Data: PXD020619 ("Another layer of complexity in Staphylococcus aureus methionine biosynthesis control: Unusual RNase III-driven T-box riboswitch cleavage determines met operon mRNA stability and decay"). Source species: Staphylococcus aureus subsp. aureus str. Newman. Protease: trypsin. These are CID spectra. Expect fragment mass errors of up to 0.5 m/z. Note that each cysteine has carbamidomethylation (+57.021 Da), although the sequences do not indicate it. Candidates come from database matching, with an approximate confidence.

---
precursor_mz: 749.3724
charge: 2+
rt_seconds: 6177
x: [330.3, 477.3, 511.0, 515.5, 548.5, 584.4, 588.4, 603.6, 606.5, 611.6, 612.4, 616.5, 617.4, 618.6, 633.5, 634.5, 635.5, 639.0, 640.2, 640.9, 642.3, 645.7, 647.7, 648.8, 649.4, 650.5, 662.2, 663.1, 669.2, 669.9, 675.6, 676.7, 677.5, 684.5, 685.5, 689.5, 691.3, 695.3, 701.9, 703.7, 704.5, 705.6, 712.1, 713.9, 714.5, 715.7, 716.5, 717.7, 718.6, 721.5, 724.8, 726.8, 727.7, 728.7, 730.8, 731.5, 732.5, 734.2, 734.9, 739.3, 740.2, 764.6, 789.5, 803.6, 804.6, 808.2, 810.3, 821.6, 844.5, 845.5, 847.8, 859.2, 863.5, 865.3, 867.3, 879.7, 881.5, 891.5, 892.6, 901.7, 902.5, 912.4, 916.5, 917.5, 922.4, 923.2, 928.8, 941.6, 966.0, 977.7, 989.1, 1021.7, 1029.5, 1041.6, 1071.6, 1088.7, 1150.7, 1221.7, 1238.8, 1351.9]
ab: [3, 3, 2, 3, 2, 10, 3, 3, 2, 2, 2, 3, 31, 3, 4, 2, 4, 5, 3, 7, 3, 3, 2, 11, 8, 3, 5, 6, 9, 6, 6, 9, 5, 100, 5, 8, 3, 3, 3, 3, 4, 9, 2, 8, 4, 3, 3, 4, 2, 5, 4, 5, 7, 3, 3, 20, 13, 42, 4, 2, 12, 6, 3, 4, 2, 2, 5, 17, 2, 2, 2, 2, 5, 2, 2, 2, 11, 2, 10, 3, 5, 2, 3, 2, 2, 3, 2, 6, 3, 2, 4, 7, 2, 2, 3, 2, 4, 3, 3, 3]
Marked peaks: 617.4 (y5) | 764.6 (y6 +F) | 821.6 (y7 +G) | 892.6 (y8 +A) | 1021.7 (y9 +E) | 1150.7 (y10 +E) | 684.5 (y12 2+ +FA) | 477.3 (b4) | 606.5 (b5 +E) | 881.5 (b8 +AGF) | 1238.8 (b11 +PLM(+15.99)) | 330.3 (b3-H2O) | 588.4 (b5-H2O) | 716.5 (b7-H2O) | 863.5 (b8-H2O) | 649.4 (a6) | 740.2 (parent-H2O 2+)
Candidate: EFAEEAGFPLM(+15.99)IK
Conf.: 0.99
Other candidates: n/a
Modified residues: oxidation on M11 | Formula: C69H104N14O21S | Backbone bonds with an ion: 8 of 12 | Protein match: Pyruvate carboxylase (pycA, A0A0H3JRU9) | Residues: 149-161 | Species: Staphylococcus aureus